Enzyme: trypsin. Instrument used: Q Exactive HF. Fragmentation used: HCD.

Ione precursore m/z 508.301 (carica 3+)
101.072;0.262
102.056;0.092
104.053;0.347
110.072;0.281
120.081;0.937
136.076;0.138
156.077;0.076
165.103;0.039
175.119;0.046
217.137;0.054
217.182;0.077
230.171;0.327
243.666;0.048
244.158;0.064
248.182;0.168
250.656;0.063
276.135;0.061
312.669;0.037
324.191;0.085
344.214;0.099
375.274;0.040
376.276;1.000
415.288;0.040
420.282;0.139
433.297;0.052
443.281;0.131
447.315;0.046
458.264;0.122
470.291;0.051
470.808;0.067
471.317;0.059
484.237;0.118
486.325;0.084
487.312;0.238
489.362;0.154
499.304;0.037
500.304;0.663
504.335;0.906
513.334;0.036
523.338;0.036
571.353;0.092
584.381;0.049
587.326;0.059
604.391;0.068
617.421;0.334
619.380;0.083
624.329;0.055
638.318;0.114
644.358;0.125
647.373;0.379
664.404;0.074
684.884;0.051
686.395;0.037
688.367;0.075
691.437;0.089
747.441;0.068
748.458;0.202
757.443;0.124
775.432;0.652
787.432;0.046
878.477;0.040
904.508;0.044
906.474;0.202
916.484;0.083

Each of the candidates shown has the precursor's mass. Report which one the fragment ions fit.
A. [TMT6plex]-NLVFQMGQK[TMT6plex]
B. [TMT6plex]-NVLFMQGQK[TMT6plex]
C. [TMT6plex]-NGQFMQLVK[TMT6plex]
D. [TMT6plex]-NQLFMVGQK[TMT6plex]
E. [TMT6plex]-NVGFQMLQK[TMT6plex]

E
b and y ions that find a matching peak: 3 for A, 4 for B, 2 for C, 3 for D and 10 for E.

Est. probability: 99%
Fragment matches: y1 at 376.276, y2 at 504.335, y3 at 617.421, y4 at 748.458, b1 at 344.214, b2 at 443.281, b3 at 500.304, b4 at 647.373, b5 at 775.432, b6 at 906.474, y2-H2O at 486.325, y2-NH3 at 487.312, y2-NH3++ at 244.158, a2 at 415.288, a4 at 619.380, a5 at 747.441, a6 at 878.477, int FQ at 276.135, Imm-Q at 101.072, Imm-M at 104.053, Imm-F at 120.081, tag ion at 230.171